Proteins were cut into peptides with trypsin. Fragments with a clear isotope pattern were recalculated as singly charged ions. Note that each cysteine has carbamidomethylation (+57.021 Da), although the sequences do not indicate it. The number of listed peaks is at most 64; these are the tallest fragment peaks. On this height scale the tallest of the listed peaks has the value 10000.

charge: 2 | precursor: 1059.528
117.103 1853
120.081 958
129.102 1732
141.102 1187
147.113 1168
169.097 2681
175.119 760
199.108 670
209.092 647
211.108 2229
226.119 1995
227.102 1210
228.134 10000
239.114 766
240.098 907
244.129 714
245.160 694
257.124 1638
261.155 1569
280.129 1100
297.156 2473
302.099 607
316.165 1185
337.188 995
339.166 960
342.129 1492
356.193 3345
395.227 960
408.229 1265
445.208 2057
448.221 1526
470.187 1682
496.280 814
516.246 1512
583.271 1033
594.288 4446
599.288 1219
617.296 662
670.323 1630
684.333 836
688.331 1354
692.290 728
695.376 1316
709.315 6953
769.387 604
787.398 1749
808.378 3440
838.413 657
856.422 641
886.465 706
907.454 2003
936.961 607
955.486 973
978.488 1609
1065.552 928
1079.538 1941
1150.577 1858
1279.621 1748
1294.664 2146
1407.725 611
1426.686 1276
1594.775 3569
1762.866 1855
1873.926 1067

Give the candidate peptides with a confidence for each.
VQQPAPAFEATAVVN(+0.98)GEFNK
Reliability: 0.99
Other candidates: none

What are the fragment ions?
m/z 228.134: b2
m/z 709.315: y6
m/z 594.288: y5
m/z 1594.775: y15
m/z 808.378: y7
m/z 356.193: b3
m/z 169.097: int. PA
m/z 297.156: int. QPA
m/z 211.108: b2-NH3
m/z 445.208: int. PAFE
m/z 907.454: y8
m/z 226.119: int. QP
m/z 1079.538: y10
m/z 1150.577: y11
m/z 1762.866: y17
m/z 1279.621: y12
m/z 129.102: y1-H2O
m/z 257.124: int. QQ
m/z 978.488: y9
m/z 261.155: y2
m/z 516.246: int. PAFEA
m/z 1426.686: y13
m/z 408.229: y3
m/z 141.102: int. PA-CO
m/z 316.165: int. PAF
m/z 147.113: y1
m/z 337.188: int. PAPA
m/z 339.166: b3-NH3
m/z 120.081: F immonium
m/z 692.290: y6-NH3
m/z 244.129: y2-NH3
m/z 617.296: int. PAFEAT
m/z 302.099: int. N(+0.98)GE
m/z 936.961: y18-H2O++

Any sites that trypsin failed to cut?
None present.

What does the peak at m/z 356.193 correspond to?
That's b3 at m/z 356.193, in other words the first 3 residues (VQQ), charge 1+.